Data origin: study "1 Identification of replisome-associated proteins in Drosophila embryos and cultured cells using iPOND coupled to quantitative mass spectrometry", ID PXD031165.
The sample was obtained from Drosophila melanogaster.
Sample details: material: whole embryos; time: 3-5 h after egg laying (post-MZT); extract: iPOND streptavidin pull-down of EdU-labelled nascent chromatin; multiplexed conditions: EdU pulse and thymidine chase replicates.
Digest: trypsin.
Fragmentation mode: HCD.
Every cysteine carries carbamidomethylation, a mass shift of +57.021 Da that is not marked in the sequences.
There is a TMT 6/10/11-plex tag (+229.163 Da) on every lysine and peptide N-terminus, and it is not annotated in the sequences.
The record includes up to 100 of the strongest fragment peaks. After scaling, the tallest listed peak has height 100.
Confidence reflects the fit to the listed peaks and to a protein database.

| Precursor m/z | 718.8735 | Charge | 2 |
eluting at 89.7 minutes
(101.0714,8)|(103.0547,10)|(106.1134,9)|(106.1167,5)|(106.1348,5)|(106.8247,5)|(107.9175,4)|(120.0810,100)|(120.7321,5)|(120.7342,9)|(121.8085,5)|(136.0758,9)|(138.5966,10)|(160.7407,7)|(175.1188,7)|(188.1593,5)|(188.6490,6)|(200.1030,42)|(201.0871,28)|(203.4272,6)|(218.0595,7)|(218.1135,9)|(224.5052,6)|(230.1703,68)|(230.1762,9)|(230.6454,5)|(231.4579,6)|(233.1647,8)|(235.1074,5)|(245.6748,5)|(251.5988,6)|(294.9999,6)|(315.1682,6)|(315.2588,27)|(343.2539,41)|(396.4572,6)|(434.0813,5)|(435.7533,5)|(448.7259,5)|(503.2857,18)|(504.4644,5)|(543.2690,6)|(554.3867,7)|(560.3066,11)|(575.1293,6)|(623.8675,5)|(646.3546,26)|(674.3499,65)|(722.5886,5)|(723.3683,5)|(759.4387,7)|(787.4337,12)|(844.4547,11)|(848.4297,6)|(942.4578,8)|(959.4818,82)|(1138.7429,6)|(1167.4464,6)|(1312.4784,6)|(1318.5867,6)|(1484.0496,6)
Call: ICGNLGDFLQA (prob. 99%)
Theoretical neutral mass: 1435.7332 Da
Mass error: -0.6 ppm
Explained intensity: 68%
Bond coverage: 8 of 10
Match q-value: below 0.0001
Species: Drosophila melanogaster
Peak labels:
Imm-F: 120.0810
b7: 959.4818
tag ion: 230.1703
b4: 674.3499
y2-H2O: 200.1030
b1: 343.2539
y2-NH3: 201.0871
a1: 315.2588
a4: 646.3546
b2: 503.2857
b5: 787.4337
b6: 844.4547
b3: 560.3066
y2: 218.1135
b7-NH3: 942.4578
Imm-Q: 101.0714
a5: 759.4387
CG internal: 218.0595